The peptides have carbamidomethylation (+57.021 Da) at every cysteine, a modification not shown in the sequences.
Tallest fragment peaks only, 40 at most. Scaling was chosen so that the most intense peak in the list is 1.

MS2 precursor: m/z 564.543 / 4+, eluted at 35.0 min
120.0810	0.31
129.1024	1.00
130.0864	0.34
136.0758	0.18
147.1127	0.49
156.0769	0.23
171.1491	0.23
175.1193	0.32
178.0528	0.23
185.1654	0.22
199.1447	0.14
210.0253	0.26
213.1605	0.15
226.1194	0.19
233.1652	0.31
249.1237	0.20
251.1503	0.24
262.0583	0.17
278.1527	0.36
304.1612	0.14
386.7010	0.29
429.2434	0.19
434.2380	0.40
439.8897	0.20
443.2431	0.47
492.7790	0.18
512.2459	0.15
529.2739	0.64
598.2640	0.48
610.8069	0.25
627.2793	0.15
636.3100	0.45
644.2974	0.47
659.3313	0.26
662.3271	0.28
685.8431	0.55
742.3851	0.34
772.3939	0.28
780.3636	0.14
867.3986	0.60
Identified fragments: nothing assigned
Ranking: unassigned

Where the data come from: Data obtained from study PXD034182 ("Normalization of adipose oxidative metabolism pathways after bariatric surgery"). The specimen is from Homo sapiens. The sample: material: subcutaneous abdominal adipose tissue; clinical group: morbid obesity; time: baseline (at surgery). Proteolysis: trypsin. Instrument used: Q Exactive HF. Fragmentation used: HCD.